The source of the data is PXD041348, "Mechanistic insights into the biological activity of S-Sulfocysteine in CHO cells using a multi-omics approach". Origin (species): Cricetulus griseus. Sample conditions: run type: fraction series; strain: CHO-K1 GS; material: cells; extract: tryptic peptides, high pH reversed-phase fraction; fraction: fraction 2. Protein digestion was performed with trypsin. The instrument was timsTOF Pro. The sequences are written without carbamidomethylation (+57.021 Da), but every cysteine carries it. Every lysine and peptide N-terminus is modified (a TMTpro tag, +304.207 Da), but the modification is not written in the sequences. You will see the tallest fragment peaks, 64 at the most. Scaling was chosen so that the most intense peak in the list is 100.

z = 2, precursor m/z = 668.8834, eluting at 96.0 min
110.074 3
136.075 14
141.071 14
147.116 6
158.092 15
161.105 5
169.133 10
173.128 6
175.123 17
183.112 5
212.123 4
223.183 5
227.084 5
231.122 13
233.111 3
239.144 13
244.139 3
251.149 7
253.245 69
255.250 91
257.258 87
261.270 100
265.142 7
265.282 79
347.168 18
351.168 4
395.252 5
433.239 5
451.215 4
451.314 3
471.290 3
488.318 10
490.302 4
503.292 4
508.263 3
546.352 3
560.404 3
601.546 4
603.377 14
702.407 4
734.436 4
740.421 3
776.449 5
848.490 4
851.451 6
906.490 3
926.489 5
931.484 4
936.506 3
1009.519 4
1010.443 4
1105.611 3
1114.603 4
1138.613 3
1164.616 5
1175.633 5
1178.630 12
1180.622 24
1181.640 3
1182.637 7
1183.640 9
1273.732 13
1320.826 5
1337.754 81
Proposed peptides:
1. GQIMDTVIR (prob. 0.90)
PTMs: only the fixed ones; Chemical formula: C51[13C]7H102N14[15N]2O17S; Theoretical neutral mass: 1335.7505 Da; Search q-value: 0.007; Order not fixed by the main ion series: G1-Q2, M4-D5, T6-R9
Interpreted peaks:
158.092,y1-NH3
471.290,y4-NH3
488.318,y4
490.302,b2
603.377,b3